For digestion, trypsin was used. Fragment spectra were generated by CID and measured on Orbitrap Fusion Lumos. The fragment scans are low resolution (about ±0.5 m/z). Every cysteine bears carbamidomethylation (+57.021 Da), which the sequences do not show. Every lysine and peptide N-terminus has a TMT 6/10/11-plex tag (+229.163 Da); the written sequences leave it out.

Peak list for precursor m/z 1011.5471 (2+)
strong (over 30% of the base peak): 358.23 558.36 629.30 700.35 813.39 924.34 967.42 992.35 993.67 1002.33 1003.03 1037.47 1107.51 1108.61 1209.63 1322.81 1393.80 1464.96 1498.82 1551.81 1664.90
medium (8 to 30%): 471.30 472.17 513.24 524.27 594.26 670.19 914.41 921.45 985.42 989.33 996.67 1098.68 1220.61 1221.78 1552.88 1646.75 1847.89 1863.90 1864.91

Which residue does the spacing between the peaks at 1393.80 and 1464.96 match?
For a gap of 71.16, the match is alanine (A), with residue mass 71.04.

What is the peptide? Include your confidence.
QLSAAITALNSESNFAR, high

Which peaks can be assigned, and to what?
b1 (358.23); b2 (471.30); b3 (558.36); y5 (594.26); b4 (629.30); b5 (700.35); b6 (813.39); b7 (914.41); y8 (924.34); b8 (985.42); precursor-H2O²⁺ (1002.33); y9 (1037.47); b9 (1098.68); y10 (1108.61); y11 (1209.63); y12 (1322.81); y13 (1393.80); y14 (1464.96); b13-NH3 (1498.82); y15 (1551.81); y15 iso1 (1552.88); y16-H2O (1646.75); y16 (1664.90); b16 (1847.89)

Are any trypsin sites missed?
It has none.

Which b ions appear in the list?
b1, b2, b3, b4, b5, b6, b7, b8, b9 and b16.

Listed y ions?
y5, y8, y9, y10, y11, y12, y13, y14, y15 and y16.

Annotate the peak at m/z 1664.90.
m/z 1664.90 is assigned as y16, that is, the last 16 residues (LSAAITALNSESNFAR), charge 1+.